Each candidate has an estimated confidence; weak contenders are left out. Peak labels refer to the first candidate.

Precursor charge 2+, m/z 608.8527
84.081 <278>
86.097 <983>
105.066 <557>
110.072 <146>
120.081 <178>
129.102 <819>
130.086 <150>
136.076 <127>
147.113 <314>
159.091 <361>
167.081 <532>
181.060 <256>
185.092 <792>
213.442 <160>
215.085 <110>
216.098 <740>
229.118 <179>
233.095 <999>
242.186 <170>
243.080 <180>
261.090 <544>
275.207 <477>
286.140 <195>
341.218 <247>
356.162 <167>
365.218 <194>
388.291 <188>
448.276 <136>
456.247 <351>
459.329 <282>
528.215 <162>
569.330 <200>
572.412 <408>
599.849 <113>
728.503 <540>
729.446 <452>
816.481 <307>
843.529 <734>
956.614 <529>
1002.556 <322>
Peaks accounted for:
84.081 → K-NH3 immonium
86.097 → L/I immonium
129.102 → y1-H2O
130.086 → y1-NH3
147.113 → y1
229.118 → int LD
233.095 → a2
242.186 → int IK
243.080 → b2-H2O
261.090 → b2
275.207 → y2
286.140 → int LDG
341.218 → int GVLA
356.162 → b3-H2O
388.291 → y3
459.329 → y4
528.215 → b5-H2O
572.412 → y5
599.849 → parent-H2O^2+
728.503 → y7
843.529 → y8
956.614 → y9
Peptide: EMLDGVLAIKK
Certainty: very high
Chemical formula: C54H97N13O16S | Mass error: +0.9 ppm | Explained intensity: 59% | Protein match: Arginine kinase (DPMN_045310, A0A9D4I1A3) | Protein's organism: Dreissena polymorpha | Neutral mass: 1215.691 Da
Probable second peptide in the scan: SQWSPALTISK/2 at m/z 609.33, with b2 216.098, y4 448.276, y7 729.446, y8 816.481, y9 1002.556

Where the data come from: Taxon: Dreissena polymorpha. Digestion protease: trypsin. MS used: Q Exactive HF.